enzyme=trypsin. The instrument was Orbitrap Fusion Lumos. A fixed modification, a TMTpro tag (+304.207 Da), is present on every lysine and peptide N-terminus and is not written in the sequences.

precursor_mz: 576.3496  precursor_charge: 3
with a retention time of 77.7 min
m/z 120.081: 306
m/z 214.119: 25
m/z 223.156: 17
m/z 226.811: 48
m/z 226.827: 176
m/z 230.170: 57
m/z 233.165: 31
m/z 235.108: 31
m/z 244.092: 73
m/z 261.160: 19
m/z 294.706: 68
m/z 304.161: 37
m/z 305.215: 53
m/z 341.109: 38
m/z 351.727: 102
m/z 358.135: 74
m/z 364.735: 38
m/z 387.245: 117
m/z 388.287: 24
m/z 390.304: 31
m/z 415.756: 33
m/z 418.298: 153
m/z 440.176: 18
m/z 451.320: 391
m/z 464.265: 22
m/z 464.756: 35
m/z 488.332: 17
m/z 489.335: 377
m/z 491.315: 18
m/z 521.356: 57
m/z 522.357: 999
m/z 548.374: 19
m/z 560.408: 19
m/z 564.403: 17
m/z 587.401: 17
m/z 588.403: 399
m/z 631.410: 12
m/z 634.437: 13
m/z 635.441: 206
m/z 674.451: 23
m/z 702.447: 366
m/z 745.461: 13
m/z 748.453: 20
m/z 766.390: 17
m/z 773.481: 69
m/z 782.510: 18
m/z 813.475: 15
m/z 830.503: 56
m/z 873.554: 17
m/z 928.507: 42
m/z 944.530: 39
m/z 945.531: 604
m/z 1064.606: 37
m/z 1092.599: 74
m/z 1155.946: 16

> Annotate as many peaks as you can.
451.320 -> y1, 522.357 -> y2, 635.441 -> y3, 782.510 -> y4, 418.298 -> b1, 489.335 -> b2, 588.403 -> b3, 702.447 -> b4, 773.481 -> b5, 830.503 -> b6, 945.531 -> b7, 1092.599 -> b8, 813.475 -> b6-NH3, 928.507 -> b7-NH3, 390.304 -> a1, 560.408 -> a3, 674.451 -> a4, 1064.606 -> a8, 214.119 -> internal VN, 233.165 -> internal FI-CO, 244.092 -> internal AGD, 261.160 -> internal FI, 358.135 -> internal NAGD, 120.081 -> Imm-F, 305.215 -> intact tag

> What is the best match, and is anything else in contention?
LAVNAGDFIAK - 99%

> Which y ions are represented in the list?
y1, y2, y3 and y4.

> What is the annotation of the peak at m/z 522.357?
m/z 522.357 is y2: the last 2 residues (AK), charge 1+.

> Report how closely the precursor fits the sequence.
Calc. m/z 576.3498, error -0.3 ppm.